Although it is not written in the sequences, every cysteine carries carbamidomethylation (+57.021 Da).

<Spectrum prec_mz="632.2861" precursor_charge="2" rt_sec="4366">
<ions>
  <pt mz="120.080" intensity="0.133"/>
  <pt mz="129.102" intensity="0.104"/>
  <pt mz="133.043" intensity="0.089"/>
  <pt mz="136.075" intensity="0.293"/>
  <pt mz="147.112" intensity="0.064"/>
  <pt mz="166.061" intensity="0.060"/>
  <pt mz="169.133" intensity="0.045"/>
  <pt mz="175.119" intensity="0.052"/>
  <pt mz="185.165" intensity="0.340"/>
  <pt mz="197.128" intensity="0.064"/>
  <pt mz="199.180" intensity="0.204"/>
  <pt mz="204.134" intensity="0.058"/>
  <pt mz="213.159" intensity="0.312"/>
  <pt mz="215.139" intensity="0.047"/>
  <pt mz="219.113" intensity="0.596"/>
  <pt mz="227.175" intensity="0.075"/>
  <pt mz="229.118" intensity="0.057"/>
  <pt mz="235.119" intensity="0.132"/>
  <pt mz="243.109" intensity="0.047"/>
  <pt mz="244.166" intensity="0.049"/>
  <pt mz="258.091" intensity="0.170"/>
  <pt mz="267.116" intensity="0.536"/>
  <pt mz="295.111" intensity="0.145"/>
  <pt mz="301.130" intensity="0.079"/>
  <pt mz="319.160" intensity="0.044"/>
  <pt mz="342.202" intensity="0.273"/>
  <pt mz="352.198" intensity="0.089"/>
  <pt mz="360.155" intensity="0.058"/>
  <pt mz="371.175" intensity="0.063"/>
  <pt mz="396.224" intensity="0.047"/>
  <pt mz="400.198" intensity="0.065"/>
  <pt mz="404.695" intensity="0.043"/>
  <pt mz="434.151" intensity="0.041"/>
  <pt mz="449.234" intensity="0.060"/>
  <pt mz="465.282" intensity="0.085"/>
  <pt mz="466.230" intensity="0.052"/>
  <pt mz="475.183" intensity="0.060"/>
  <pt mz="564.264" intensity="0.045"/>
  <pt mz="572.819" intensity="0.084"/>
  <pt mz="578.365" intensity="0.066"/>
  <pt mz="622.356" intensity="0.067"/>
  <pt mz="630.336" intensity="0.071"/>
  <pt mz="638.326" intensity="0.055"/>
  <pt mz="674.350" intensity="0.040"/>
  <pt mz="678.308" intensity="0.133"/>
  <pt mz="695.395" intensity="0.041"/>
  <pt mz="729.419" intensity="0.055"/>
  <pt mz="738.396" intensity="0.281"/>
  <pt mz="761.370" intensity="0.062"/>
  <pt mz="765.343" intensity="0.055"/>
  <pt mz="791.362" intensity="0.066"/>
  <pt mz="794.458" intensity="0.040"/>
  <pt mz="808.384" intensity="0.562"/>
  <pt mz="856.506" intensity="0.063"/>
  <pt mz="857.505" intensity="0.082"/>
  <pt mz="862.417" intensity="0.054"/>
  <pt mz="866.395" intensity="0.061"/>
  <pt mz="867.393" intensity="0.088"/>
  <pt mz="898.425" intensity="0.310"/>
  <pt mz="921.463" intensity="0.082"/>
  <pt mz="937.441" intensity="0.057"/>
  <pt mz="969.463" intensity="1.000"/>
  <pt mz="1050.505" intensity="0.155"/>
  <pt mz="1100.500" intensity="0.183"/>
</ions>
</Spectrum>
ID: YMACCLLYR(+14.02)
Estimated confidence: 60%
Competing matches: none found
Neutral mass: 1262.558 Da
Labelled peaks:
ion	m/z
y7+	969.463
a2+	267.116
y6+	898.425
immonium Y	136.075
y5+	738.396
y8+	1100.500
b2+	295.111
immonium C(cam)	133.043
y2+	352.198
y3+	465.282
y4+	578.365
internal CCL	434.151

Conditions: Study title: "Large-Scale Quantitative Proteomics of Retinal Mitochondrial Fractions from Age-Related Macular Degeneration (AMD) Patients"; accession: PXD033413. The material is from Homo sapiens. Recorded for this sample: material: retinal pigment epithelium, organelle-enriched fraction; clinical group: no AMD (Minnesota Grading System stage 1). The protease used was trypsin. Instrument of acquisition: Orbitrap Fusion Lumos.